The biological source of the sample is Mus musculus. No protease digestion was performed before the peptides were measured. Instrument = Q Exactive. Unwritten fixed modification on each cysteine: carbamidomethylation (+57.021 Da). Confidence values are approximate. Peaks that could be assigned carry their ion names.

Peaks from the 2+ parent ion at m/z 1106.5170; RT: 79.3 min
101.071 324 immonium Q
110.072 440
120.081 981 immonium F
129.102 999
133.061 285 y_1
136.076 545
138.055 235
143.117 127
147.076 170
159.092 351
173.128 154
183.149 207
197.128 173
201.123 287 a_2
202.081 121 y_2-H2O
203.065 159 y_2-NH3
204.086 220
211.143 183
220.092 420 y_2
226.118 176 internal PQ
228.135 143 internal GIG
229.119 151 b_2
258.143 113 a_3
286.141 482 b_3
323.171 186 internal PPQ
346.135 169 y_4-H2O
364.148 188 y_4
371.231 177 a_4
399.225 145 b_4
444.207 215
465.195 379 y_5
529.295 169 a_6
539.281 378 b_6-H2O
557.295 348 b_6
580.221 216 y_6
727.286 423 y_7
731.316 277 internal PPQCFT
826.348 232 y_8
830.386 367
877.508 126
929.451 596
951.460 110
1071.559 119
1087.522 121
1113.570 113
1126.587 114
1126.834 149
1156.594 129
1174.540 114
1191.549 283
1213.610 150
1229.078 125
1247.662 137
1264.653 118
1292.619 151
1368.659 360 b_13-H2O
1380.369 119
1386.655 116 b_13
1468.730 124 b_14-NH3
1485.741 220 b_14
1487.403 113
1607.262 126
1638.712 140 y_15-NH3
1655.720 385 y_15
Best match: DIGIGTPPQCFTVVFDTGSSN
Chance of being right: 0.99
Mods: only the fixed ones | Chemical formula: C96H146N24O34S | Calculated monoisotopic mass: 2211.0154 Da | Share of listed intensity explained: 53% | Cleavages seen: 11 of 20